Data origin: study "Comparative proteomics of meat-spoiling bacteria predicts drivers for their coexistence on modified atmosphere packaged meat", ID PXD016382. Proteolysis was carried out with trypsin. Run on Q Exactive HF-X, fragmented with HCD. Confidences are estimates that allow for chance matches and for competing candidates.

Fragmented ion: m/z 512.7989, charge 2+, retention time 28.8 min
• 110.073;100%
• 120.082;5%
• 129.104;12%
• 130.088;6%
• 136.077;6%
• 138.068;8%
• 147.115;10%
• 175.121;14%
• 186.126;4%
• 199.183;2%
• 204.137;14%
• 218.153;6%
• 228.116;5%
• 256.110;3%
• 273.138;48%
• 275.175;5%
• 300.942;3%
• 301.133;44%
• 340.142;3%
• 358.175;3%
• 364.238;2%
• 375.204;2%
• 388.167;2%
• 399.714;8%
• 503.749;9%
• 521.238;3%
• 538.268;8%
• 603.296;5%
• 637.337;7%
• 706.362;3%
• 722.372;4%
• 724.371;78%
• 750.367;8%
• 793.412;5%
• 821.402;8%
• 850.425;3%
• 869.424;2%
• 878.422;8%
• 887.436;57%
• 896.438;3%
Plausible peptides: {"LLHQISDAK": "95%"}
Precursor mass error: +11.7 ppm | Bond coverage: 4 of 8 | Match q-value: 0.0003
Peak assignments: 110.07 (Imm-H); 129.10 (y1-H2O); 130.09 (y1-NH3); 147.12 (y1); 199.18 (a2); 218.15 (y2); 364.24 (b3); 399.71 (y7^2)